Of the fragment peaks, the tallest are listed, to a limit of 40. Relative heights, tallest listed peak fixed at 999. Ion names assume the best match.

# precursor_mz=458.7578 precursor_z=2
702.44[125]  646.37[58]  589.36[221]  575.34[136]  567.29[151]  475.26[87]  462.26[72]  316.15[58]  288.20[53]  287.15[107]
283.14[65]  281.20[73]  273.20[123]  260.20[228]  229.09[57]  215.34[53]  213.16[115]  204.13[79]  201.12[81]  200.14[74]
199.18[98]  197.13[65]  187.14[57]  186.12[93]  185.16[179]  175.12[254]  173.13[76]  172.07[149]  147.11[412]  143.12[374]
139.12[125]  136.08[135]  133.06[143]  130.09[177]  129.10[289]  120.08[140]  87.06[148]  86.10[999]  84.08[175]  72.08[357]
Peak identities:
  86.10 immonium L/I
  147.11 y1
  129.10 y1-H2O
  260.20 y2
  130.09 y1-NH3
  84.08 immonium K-NH3
  172.07 b2
  87.06 a1
  575.34 y5
  462.26 y4
  316.15 ISD internal
  229.09 b3
Sequence: (cam)-GGGIISDLK
ID confidence: 70%

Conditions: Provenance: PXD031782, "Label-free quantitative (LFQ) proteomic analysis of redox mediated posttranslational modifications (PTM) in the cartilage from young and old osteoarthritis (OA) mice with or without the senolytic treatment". Organism of origin: Mus musculus. Sample details: strain: C57BL/6; material: knee joint cartilage; health: osteoarthritis (anterior cruciate ligament transection). The protease here was trypsin. Recorded on Q Exactive HF.